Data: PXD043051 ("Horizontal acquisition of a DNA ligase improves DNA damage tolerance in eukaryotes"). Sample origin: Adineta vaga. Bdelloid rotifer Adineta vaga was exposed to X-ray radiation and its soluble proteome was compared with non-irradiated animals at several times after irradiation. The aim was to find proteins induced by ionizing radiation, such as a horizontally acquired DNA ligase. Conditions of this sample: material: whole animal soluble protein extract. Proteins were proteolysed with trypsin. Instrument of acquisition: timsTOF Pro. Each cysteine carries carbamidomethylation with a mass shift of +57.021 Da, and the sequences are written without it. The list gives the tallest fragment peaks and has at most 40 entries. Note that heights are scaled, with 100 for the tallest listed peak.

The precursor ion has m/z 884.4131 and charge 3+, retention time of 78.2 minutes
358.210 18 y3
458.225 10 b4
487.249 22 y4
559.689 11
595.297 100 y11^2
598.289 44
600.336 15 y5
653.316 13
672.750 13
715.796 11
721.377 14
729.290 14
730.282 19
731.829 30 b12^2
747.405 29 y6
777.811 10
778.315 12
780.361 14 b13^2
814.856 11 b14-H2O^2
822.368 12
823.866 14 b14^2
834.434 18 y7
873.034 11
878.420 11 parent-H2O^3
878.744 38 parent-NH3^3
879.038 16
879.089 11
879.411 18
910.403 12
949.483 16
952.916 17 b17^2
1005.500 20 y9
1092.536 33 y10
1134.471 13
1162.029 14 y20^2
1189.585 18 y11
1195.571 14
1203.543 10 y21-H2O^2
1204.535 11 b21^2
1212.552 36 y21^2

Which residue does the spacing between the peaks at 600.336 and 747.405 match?
The residue matching the gap of 147.069 is phenylalanine (F), residue mass 147.068.

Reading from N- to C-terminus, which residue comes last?
The residue is lysine (K).

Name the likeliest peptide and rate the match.
* NLTETFHFEIDDPSGNSFIENPK 0.99

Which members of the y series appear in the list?
y3, y4, y5, y6, y7, y9, y10, y11, y20 and y21.